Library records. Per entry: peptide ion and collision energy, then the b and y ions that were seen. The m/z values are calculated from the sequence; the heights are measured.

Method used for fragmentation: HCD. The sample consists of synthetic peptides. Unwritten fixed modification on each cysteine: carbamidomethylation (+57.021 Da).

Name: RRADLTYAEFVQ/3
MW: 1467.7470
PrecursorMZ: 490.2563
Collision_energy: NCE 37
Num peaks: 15
147.076 43 y1
246.145 5 y2
250.140 11 b4 2+
306.682 1 b5 2+
357.206 5 b6 2+
438.738 15 b7 2+
474.257 25 b8 2+
499.274 5 b4
538.778 100 b9 2+
612.312 18 b10 2+
661.846 1 b11 2+
876.469 1 b7
947.506 4 b8
1076.548 10 b9
1223.617 2 b10

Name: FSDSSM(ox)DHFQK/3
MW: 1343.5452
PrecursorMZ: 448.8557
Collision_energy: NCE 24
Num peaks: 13
147.113 10 y1
235.108 12 b2
275.171 3 y2
422.240 6 y3
454.700 8 y7 2+
498.216 25 y8 2+
555.730 68 y9 2+
559.299 5 y4
599.246 100 y10 2+
674.326 4 y5
821.361 3 y6
908.393 2 y7
995.425 3 y8

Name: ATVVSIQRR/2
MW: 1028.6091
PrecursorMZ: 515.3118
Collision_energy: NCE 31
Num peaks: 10
173.092 21 b2
175.119 100 y1
371.229 6 b4
379.735 17 y6 2+
429.269 24 y7 2+
479.793 9 y8 2+
659.395 25 y5
758.463 8 y6
855.505 20 b8
857.532 5 y7

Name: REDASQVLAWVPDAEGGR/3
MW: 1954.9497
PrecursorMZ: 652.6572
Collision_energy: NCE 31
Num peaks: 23
175.119 5 y1
245.124 1 y5 2+
289.162 6 y3
344.156 2 b6 2+
351.164 19 y7 2+
393.691 13 b7 2+
400.698 1 y8 2+
450.233 10 b8 2+
485.751 6 b9 2+
489.242 22 y5
559.247 2 b5
578.791 6 b10 2+
604.269 6 y6
687.306 18 b6
701.321 100 y7
786.374 28 b7
800.390 15 y8
899.458 10 b8
970.495 44 b9
986.469 16 y9
1057.506 10 y10
1156.575 10 b10
1255.643 5 b11

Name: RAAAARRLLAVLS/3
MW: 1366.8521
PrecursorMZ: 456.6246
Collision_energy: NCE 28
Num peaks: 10
106.050 51 y1
219.134 48 y2
299.183 10 b3
377.233 13 b7 2+
464.309 3 y8 2+
490.317 11 b9 2+
525.836 23 b10 2+
575.370 100 b11 2+
606.383 14 y12 2+
631.912 32 b12 2+

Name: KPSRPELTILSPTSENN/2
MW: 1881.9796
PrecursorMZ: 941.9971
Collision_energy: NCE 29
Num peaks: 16
226.155 7 b2
247.104 24 y2
463.178 12 y4
469.288 11 b4
611.861 20 b11 2+
661.279 100 y6
710.912 10 b13 2+
748.311 46 y7
754.428 8 b14 2+
808.468 11 b7
818.949 30 b15 2+
861.395 11 y8
875.970 44 b16 2+
1022.599 28 b9
1135.683 63 b10
1222.715 76 b11

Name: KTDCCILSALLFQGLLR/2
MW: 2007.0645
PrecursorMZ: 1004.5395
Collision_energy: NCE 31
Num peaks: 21
175.119 26 y1
288.203 5 y2
345.177 26 b3
458.309 15 y4
586.367 14 y5
665.238 6 b5
733.436 37 y6
778.322 27 b6
846.520 32 y7
891.406 27 b7
959.604 34 y8
1030.641 39 y9
1049.475 7 b9
1117.673 100 y10
1162.559 6 b10
1230.757 93 y11
1275.644 6 b11
1343.841 25 y12
1503.872 16 y13
1663.902 15 y14
1778.929 8 y15

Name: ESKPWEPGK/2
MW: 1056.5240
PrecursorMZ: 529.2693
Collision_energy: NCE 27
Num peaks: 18
147.113 12 y1
204.134 7 y2
217.082 2 b2
301.187 90 y3
345.177 3 b3
357.184 5 y6 2+
421.232 20 y7 2+
430.230 9 y4
442.230 1 b4
456.217 1 b8 2+
464.748 19 y8 2+
616.309 5 y5
628.309 2 b5
713.362 100 y6
757.352 12 b6
841.457 5 y7
911.426 5 b8
928.489 2 y8

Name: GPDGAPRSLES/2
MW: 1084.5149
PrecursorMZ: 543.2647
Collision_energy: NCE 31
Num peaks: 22
106.050 7 y1
155.081 19 b2
235.092 3 y2
270.108 37 b3
327.130 8 b4
344.685 1 y6 2+
369.680 1 b8 2+
380.203 1 y7 2+
398.167 17 b5
408.714 1 y8 2+
426.222 2 b9 2+
490.743 7 b10 2+
514.754 14 y10 2+
591.310 3 y5
651.321 2 b7
688.362 100 y6
738.353 2 b8
759.400 13 y7
816.421 46 y8
851.437 11 b9
931.448 52 y9
980.480 9 b10

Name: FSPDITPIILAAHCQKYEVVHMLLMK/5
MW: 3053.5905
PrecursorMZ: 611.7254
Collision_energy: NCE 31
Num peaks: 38
147.113 41 y1
235.108 69 b2
278.153 26 y2
386.714 18 y6 2+
391.237 15 y3
436.248 8 y7 2+
447.187 10 b4
485.782 5 y8 2+
504.321 13 y4
550.304 4 y9 2+
560.271 35 b5
560.287 35 y13 3+
598.319 7 b16 3+
605.974 28 y14 3+
629.653 29 y15 3+
631.835 8 y10 2+
635.362 18 y5
653.332 83 y16 3+
661.319 13 b6
691.026 100 y17 3+
728.710 66 b19 3+
728.721 66 y18 3+
758.372 10 b7
766.416 11 y19 3+
772.421 28 y6
798.767 53 y20 3+
832.449 17 y21 3+
839.927 13 y13 2+
871.489 23 y7
908.457 16 y14 2+
943.976 11 y15 2+
970.558 9 y8
979.494 21 y16 2+
1036.036 17 y17 2+
1092.578 14 y18 2+
1099.600 7 y9
1197.647 10 y20 2+
1262.664 5 y10

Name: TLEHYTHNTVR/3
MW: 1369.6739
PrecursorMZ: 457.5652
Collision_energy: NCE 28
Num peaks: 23
175.119 7 y1
215.139 29 b2
274.187 3 y2
313.672 11 y5 2+
344.182 2 b3
364.196 5 y6 2+
375.235 13 y3
441.709 6 b7 2+
445.728 16 y7 2+
481.241 3 b4
489.278 33 y4
498.730 5 b8 2+
514.257 57 y8 2+
549.254 2 b9 2+
578.778 100 y9 2+
598.788 1 b10 2+
626.337 15 y5
635.320 21 y10 2+
644.304 2 b5
727.385 22 y6
745.352 4 b6
882.410 1 b7
890.448 25 y7

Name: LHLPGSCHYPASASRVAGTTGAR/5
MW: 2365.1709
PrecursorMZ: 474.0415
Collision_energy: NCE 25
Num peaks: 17
175.119 9 y1
202.616 23 y4 2+
251.150 66 b2
303.174 100 b6 2+
303.178 100 y3
364.234 56 b3
404.225 40 y4
451.719 21 b8 2+
464.556 14 b13 3+
488.270 31 y10 2+
523.789 41 y11 2+
533.250 72 b9 2+
567.305 66 y12 2+
617.295 34 b11 2+
621.309 29 b18 3+
651.350 18 y14 2+
654.992 19 b19 3+

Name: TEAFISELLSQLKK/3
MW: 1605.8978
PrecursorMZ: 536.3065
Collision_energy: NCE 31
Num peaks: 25
147.113 14 y1
231.098 73 b2
275.208 10 y2
302.135 19 b3
302.195 2 y5 2+
358.737 4 y6 2+
388.292 5 y3
415.279 6 y7 2+
449.203 6 b4
479.800 3 y8 2+
516.350 4 y4
523.316 27 y9 2+
562.287 3 b5
579.858 39 y10 2+
603.382 37 y5
649.319 1 b6
653.392 28 y11 2+
688.911 100 y12 2+
716.466 28 y6
753.432 15 y13 2+
778.362 3 b7
829.551 15 y7
958.593 11 y8
1045.625 40 y9
1158.709 10 y10